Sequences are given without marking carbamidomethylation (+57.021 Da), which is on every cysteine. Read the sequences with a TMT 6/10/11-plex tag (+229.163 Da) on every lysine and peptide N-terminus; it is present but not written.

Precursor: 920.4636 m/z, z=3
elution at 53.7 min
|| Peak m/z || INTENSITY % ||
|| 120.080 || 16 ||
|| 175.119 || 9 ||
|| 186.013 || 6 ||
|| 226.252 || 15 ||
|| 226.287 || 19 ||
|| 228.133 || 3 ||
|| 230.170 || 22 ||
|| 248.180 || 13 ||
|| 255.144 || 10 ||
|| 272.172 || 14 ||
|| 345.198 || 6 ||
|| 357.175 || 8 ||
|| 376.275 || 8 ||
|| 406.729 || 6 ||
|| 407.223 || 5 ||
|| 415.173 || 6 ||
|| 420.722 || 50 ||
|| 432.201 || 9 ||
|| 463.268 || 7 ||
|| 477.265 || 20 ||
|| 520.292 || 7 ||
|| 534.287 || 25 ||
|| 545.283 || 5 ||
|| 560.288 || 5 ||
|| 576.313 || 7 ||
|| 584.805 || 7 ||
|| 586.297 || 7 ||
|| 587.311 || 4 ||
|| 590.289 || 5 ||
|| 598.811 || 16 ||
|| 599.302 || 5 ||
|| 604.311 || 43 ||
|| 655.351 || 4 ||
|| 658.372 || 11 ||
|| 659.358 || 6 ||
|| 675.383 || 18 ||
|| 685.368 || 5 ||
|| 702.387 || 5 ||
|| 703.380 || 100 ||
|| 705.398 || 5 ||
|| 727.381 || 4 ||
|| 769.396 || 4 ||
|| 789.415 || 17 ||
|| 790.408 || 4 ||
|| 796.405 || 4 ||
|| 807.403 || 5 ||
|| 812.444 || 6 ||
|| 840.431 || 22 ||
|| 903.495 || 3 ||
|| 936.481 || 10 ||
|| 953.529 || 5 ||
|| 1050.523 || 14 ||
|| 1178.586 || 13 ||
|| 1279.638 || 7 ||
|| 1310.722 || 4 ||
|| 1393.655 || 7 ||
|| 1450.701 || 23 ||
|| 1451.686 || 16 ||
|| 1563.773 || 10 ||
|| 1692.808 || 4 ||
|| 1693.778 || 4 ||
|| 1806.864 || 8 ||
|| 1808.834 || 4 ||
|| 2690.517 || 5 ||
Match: DTGTVHLNELGNTQNFMLLCPR
Estimated confidence: 0.99
Monoisotopic mass: 2758.3734 Da | Matched intensity: 75% | Protein: Pre-rRNA-processing protein TSR1 homolog (TSR1, Q2NL82) | Location: 107-128 | Taxon: Homo sapiens | Measured neutral mass: 2758.369 Da | Order not shown by the fragments: T2-T4
Matched peaks:
immonium F 120.080
y1 175.119
LN internal 228.133
tag ion 230.170
y2-NH3 255.144
y2 272.172
b1 345.198
LNE internal 357.175
y3-NH3 415.173
b6++ 420.722
y3 432.201
b7++ 477.265
b8++ 534.287
y4 545.283
b4-H2O 586.297
b9-NH3++ 590.289
b9++ 598.811
b4 604.311
b10++ 655.351
y5 658.372
a5 675.383
b5-H2O 685.368
b5 703.380
y6 789.415
a6 812.444
b6 840.431
y7 936.481
b7 953.529
y8 1050.523
y9 1178.586
y10 1279.638
y11 1393.655
y12 1450.701
y13 1563.773
y14 1692.808
y15 1806.864

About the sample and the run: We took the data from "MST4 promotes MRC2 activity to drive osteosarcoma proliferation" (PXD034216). The analysed material came from Homo sapiens. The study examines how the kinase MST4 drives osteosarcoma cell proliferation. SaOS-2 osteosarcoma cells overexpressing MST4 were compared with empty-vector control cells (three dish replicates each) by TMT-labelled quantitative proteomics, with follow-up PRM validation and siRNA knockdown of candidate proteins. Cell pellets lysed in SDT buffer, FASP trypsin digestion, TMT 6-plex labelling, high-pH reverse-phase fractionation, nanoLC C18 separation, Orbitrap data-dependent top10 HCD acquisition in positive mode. Recorded for this sample: strain: SaOS-2; material: osteosarcoma cells; tmt mix: MST4 overexpression and empty vector control, three replicates each. Digestion enzyme: trypsin. Fragment spectra were generated by HCD and measured on Orbitrap Fusion.